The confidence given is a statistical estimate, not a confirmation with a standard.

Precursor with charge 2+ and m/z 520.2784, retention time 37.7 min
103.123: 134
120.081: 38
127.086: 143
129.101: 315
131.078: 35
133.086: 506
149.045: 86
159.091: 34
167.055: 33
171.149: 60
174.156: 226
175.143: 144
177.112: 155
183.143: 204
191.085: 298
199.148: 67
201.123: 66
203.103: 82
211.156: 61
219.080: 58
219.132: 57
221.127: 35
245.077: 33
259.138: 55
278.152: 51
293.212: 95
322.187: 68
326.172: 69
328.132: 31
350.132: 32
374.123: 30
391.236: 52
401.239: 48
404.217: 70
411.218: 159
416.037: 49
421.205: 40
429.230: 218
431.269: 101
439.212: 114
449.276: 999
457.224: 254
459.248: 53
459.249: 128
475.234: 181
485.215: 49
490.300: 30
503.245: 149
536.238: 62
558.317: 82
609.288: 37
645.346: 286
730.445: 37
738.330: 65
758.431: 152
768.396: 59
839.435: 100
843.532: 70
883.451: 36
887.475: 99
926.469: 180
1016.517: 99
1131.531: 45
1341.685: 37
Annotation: y(1)-H2O at 129.101 | b(2) at 201.123 | y(2) at 278.152 | y(3) at 391.236 | y(7)-H2O++ at 411.218 | y(4) at 490.300 | y(6) at 768.396 | y(7) at 839.435 | y(8) at 926.469
Likeliest peptide: ISAYDVIMK
P(correct): 0.90
PTMs: none; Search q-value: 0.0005

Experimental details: The protein sample was treated with trypsin for digestion.